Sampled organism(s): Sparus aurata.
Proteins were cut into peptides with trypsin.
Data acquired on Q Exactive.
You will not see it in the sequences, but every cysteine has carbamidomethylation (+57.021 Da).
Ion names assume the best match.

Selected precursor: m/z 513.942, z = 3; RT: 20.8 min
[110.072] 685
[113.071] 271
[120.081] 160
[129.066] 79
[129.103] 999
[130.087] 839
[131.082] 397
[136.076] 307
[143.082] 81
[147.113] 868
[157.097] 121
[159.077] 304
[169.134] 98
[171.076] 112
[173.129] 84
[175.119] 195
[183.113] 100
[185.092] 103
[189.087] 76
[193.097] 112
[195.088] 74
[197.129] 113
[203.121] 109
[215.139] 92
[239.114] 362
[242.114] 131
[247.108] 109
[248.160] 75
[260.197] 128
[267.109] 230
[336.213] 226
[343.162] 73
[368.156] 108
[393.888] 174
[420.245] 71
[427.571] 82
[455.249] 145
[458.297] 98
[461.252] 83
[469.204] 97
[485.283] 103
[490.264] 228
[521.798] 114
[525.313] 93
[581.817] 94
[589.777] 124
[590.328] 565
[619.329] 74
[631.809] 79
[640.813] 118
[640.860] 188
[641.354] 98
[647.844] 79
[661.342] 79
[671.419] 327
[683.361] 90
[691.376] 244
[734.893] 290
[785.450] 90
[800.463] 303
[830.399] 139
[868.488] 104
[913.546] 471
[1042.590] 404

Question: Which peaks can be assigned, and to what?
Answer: {"y1+ +K": 147.11, "y2+ +I": 260.20, "y4+ +PT": 458.30, "y6+ +GR": 671.42, "y6++": 336.21, "y7+ +E": 800.46, "y8+ +L": 913.55, "y9+ +E": 1042.59, "y9++": 521.80, "y10++ +H": 590.33, "y11+++ +T": 427.57, "y12++ +T": 691.38, "y12+++": 461.25, "y13++ +S": 734.89, "y13+++": 490.26, "b2+ +AS": 159.08, "b12++": 640.81, "y1-H2O+": 129.10, "y1-NH3+": 130.09, "y10-NH3++": 581.82, "b3-H2O+": 242.11, "b4-H2O+": 343.16, "b12-H2O++": 631.81, "a2+": 131.08, "ST-H2O internal": 171.08, "ST internal": 189.09, "TI-H2O internal": 197.13, "TI internal": 215.14, "TH internal": 239.11, "HE internal": 267.11, "THE internal": 368.16, "TTHE internal": 469.20, "imm. H": 110.07}

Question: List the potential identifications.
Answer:
- ASTTHELEGRPTIK - secure, 99%